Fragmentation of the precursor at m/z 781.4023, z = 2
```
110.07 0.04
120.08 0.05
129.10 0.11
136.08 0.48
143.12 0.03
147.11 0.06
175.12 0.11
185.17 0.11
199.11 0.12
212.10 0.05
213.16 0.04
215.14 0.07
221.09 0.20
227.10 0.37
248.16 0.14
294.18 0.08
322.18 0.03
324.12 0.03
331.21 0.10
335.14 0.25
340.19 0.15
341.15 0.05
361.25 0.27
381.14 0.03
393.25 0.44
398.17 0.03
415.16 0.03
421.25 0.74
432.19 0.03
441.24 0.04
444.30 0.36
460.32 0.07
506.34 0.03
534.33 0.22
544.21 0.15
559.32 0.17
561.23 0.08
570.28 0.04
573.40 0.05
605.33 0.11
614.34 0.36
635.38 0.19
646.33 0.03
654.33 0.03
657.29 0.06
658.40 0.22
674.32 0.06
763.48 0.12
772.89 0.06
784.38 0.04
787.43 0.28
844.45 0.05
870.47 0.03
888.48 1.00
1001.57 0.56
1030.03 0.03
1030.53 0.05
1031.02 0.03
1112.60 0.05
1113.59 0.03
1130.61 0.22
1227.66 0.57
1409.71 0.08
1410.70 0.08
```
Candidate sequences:
1. YGNPEITEVDIGVR [confident]
Modifications: none
Elemental formula: C68H108N18O24
Protein match: Hydroxylamine reductase (hcp, Q6LZA9)
Residues: 219-232
Order not shown by the fragments: Y1-G2, G12-V13
Explained peaks:
```
110.07 0.04 [none]
120.08 0.05 [none]
129.10 0.11 [none]
136.08 0.48 [immonium Y]
143.12 0.03 [none]
147.11 0.06 [none]
175.12 0.11 [y_1+]
185.17 0.11 [none]
199.11 0.12 [internal PE-CO]
212.10 0.05 [internal NP]
213.16 0.04 [none]
215.14 0.07 [internal IT]
221.09 0.20 [b_2+]
227.10 0.37 [internal PE]
248.16 0.14 [none]
294.18 0.08 [none]
322.18 0.03 [internal PEI-H2O]
324.12 0.03 [none]
331.21 0.10 [y_3+]
335.14 0.25 [b_3+]
340.19 0.15 [internal PEI]
341.15 0.05 [internal NPE]
361.25 0.27 [none]
381.14 0.03 [none]
393.25 0.44 [none]
398.17 0.03 [internal GNPE]
415.16 0.03 [b_4-NH3+]
421.25 0.74 [none]
432.19 0.03 [b_4+]
441.24 0.04 [internal PEIT]
444.30 0.36 [y_4+]
460.32 0.07 [none]
506.34 0.03 [none]
534.33 0.22 [none]
544.21 0.15 [b_5-NH3+]
559.32 0.17 [y_5+]
561.23 0.08 [b_5+]
570.28 0.04 [internal PEITE]
573.40 0.05 [none]
605.33 0.11 [y_11-H2O++]
614.34 0.36 [y_11++]
635.38 0.19 [none]
646.33 0.03 [a_6+]
654.33 0.03 [none]
657.29 0.06 [b_6-NH3+]
658.40 0.22 [y_6+]
674.32 0.06 [b_6+]
763.48 0.12 [none]
772.89 0.06 [parent-NH3++]
784.38 0.04 [none]
787.43 0.28 [y_7+]
844.45 0.05 [none]
870.47 0.03 [y_8-H2O+]
888.48 1.00 [y_8+]
1001.57 0.56 [y_9+]
1030.03 0.03 [none]
1030.53 0.05 [none]
1031.02 0.03 [none]
1112.60 0.05 [y_10-H2O+]
1113.59 0.03 [y_10-NH3+]
1130.61 0.22 [y_10+]
1227.66 0.57 [y_11+]
1409.71 0.08 [none]
1410.70 0.08 [none]
```

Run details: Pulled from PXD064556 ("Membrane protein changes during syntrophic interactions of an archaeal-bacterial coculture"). Organisms in this study: Nitratidesulfovibrio vulgaris str. Hildenborough and Methanococcus maripaludis S2. Sample conditions: material: whole cells; medium: CCMA medium, anaerobic, 37 °C; time: stationary phase. The protein sample was treated with trypsin for digestion. Acquired on Orbitrap Exploris 480 with HCD.